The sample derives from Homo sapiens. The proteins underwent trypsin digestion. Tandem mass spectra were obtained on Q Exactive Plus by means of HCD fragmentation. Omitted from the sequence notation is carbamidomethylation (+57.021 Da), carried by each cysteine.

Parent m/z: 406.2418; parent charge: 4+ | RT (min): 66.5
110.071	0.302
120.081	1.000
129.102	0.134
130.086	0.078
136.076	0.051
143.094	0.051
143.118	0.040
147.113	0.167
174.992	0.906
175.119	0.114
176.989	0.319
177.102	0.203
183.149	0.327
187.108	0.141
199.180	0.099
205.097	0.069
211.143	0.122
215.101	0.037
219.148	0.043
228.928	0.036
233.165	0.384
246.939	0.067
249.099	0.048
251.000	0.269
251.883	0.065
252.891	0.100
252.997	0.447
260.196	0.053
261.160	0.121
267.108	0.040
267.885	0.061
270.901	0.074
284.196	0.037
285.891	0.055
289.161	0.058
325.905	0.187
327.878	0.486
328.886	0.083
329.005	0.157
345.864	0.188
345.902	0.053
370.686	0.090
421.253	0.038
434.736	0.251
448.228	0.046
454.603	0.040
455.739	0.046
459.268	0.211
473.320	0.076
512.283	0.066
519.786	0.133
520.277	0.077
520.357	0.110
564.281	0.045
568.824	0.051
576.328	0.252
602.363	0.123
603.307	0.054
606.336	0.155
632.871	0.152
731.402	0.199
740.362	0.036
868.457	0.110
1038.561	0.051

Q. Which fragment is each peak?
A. 110.071 imm(H) | 120.081 imm(F) | 129.102 y1-H2O | 130.086 y1-NH3 | 147.113 y1 | 233.165 a2 | 261.160 b2 | 284.196 int. LLG | 421.253 int. LGLH | 434.736 y7 2+ | 454.603 y12 3+ | 473.320 y4 | 519.786 y9 2+ | 576.328 y10 2+ | 602.363 y5 | 632.871 y11 2+ | 731.402 y6 | 868.457 y7 | 1038.561 y9

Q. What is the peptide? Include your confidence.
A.
1) IFPLLGLHEEGLRK: almost certain

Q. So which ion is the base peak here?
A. It is imm(F) at m/z 120.081: the immonium ion of phenylalanine.

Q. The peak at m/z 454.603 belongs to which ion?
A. At m/z 454.603 the ion is y12 3+, which denotes the last 12 residues (PLLGLHEEGLRK), charge 3+.